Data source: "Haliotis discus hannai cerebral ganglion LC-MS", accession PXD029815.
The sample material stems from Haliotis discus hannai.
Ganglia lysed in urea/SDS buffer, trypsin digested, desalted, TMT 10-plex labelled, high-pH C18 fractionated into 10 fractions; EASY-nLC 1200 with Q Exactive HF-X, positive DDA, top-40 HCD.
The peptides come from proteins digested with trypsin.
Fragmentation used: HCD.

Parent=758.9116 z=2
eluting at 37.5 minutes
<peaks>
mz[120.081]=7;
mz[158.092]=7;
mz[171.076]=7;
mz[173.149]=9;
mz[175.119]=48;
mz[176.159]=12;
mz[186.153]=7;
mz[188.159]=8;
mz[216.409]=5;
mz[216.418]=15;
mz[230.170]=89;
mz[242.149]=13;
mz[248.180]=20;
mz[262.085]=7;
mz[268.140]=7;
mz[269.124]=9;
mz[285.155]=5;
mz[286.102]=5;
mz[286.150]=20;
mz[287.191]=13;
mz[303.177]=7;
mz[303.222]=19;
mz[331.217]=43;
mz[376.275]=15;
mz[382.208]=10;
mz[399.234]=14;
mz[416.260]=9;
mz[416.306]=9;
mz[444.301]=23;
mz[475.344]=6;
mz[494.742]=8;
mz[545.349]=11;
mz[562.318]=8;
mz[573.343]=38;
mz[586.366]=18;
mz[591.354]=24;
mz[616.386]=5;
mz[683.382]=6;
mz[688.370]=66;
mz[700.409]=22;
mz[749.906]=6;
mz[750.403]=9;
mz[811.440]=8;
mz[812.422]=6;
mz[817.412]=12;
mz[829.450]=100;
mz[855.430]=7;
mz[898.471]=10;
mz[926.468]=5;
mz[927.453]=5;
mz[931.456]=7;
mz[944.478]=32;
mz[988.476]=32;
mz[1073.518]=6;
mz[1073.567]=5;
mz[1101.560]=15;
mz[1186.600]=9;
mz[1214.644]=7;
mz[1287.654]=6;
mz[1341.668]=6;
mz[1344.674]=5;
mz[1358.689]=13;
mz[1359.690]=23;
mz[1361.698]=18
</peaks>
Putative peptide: [TMT6plex]-TLEN[Deamidated]ENGILQR (prob. 0.99)
Modifications: a TMT 6/10/11-plex tag on the N-terminus and deamidation on N4
Molecular formula: C61[13C]4H110N17[15N]O23
Theoretical neutral mass: 1515.8096 Da
Cleavages seen: 10 of 10
From protein: Paramyosin (A0A286QYA2)
Residues: 370-380
Precursor neutral mass: 1515.809 Da
Order taken from the database: none
Interpreted peaks: 158.092 -> y1-NH3, 175.119 -> y1, 230.170 -> intact tag, 242.149 -> int. LQ, 285.155 -> int. NGI, 286.150 -> y2-NH3, 303.177 -> y2, 303.222 -> a1, 331.217 -> b1, 399.234 -> y3-NH3, 416.260 -> y3, 416.306 -> a2, 444.301 -> b2, 545.349 -> a3, 573.343 -> b3, 586.366 -> y5, 683.382 -> y6-NH3, 688.370 -> b4, 700.409 -> y6, 749.906 -> precursor-H2O²⁺, 750.403 -> precursor-NH3²⁺, 811.440 -> y7-H2O, 812.422 -> y7-NH3, 817.412 -> b5, 829.450 -> y7, 926.468 -> y8-H2O, 927.453 -> y8-NH3, 931.456 -> b6, 944.478 -> y8, 988.476 -> b7, 1073.518 -> y9, 1073.567 -> a8, 1101.560 -> b8, 1186.600 -> y10, 1214.644 -> b9